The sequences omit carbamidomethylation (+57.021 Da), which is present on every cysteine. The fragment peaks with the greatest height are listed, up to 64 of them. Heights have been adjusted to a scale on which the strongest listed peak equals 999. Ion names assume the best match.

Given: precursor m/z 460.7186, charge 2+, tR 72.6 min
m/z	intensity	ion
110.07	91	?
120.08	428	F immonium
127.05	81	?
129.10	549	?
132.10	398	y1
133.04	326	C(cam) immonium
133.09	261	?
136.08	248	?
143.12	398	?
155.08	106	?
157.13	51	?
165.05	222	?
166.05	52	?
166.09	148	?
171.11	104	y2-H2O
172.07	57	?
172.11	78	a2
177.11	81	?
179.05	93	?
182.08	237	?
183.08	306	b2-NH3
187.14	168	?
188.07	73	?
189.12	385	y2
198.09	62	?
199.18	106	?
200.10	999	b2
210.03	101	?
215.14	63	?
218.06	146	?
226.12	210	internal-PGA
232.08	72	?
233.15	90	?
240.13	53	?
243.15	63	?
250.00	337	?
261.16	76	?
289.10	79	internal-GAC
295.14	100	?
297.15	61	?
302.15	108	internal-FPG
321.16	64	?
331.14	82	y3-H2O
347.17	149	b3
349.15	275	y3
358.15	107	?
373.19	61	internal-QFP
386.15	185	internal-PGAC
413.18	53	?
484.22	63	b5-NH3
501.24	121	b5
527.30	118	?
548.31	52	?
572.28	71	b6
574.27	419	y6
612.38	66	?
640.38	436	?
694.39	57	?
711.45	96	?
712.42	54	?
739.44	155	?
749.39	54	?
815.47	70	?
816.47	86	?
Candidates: {"AQFPGACGL": "99%"}
Modified residues: only the fixed ones
Formula: C40H61N11O12S
Mass error: +0.5 ppm
Share of listed intensity explained: 46%
Cleavages seen: 6 of 8
Residues the ladder does not order: A1-Q2, P4-G5

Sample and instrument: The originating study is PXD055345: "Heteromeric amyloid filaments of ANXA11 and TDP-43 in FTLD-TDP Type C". Sample organism: Homo sapiens. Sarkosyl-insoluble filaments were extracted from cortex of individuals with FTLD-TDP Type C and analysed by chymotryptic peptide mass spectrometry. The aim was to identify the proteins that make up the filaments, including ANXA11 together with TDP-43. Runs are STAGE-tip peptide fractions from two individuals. Conditions of this sample: material: prefrontal cortex, sarkosyl-insoluble filament extract; clinical group: FTLD-TDP type C; extract: sarkosyl-insoluble, chymotrypsin digest; fraction: 3. Protease: chymotrypsin. The mass spectrometer used was Q Exactive Plus, with HCD as the fragmentation method.